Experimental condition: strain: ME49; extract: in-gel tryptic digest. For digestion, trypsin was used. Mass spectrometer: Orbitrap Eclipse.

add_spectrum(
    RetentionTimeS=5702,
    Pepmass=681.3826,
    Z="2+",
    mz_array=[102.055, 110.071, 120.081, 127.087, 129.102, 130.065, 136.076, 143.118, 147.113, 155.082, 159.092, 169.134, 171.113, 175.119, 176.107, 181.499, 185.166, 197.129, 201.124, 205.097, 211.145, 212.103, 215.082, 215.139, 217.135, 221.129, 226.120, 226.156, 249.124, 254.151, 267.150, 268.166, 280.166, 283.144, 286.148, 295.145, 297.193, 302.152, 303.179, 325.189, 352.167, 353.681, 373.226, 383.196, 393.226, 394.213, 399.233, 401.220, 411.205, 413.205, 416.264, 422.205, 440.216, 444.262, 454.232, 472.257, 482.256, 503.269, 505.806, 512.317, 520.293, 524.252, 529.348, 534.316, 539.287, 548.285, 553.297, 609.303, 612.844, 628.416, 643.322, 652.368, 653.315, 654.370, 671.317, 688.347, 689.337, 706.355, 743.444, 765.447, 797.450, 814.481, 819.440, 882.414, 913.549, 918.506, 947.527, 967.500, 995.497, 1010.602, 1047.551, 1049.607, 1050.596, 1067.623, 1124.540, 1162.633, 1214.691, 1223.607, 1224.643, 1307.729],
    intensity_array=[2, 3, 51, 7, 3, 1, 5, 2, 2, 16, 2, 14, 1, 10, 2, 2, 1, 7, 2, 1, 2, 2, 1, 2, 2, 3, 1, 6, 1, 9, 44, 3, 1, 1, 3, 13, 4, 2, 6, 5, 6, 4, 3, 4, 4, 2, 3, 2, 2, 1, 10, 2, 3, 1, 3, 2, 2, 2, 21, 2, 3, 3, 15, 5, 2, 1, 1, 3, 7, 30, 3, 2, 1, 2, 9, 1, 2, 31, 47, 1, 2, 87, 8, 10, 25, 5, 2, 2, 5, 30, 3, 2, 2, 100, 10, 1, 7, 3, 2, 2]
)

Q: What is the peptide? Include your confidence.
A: {"FFGPVADVLLQR": 0.99}

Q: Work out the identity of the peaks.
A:
1067.623 → y10
814.481 → y7
120.081 → immonium F
743.444 → y6
267.150 → a2
1010.602 → y9
628.416 → y5
913.549 → y8
505.806 → y9^2+
155.082 → int GP
529.348 → y4
169.134 → int PV-CO
295.145 → b2
416.264 → y3
175.119 → y1
254.151 → int GPV
127.087 → int GP-CO
197.129 → int PV
1214.691 → y11
303.179 → y2
352.167 → b3
534.316 → y10^2+
325.189 → int GPVA
383.196 → int PVAD
268.166 → int PVA
520.293 → a5
399.233 → y3-NH3
1050.596 → y10-NH3
401.220 → int FGPV
1049.607 → y10-H2O
143.118 → int VA-CO
302.152 → int FGP
512.317 → y4-NH3
797.450 → y7-NH3
548.285 → b5
171.113 → int VA
205.097 → int FG